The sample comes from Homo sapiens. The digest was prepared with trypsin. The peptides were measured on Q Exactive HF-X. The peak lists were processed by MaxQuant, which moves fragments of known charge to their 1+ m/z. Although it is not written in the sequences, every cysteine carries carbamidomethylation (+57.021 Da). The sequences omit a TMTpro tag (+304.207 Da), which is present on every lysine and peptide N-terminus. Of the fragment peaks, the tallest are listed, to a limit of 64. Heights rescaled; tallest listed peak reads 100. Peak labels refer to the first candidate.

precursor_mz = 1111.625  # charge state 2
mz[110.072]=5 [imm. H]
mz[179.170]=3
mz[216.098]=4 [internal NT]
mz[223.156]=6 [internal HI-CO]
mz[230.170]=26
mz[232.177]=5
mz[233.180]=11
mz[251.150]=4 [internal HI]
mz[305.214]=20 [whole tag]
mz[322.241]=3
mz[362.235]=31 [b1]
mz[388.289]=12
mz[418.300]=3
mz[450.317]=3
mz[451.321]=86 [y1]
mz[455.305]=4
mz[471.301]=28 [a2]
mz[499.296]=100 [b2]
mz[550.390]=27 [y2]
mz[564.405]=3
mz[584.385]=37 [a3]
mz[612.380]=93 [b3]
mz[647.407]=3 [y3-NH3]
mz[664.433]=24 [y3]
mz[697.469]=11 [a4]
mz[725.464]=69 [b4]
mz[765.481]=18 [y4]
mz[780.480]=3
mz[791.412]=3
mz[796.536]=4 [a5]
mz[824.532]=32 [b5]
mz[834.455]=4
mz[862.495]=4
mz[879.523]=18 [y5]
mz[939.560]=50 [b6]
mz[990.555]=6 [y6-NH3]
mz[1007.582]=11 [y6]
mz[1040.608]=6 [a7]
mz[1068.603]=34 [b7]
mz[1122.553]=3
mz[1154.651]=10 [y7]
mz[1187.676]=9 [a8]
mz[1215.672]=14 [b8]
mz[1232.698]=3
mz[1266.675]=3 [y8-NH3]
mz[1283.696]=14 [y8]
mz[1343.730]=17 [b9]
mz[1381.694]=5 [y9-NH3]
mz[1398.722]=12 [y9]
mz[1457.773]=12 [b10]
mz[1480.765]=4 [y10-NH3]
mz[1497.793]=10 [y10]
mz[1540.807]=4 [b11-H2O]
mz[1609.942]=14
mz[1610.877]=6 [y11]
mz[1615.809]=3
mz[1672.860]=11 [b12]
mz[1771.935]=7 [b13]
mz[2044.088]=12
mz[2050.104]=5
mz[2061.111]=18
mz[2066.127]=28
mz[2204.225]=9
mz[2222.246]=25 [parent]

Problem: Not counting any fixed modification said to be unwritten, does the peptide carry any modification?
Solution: Nope.

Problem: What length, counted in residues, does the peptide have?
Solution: Number of residues: 14.

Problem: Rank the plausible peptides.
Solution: GHIIVDEFQNTNVK - 99%

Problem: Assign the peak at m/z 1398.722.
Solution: Peak at m/z 1398.722, assigned y9: the last 9 residues (DEFQNTNVK), charge 1+.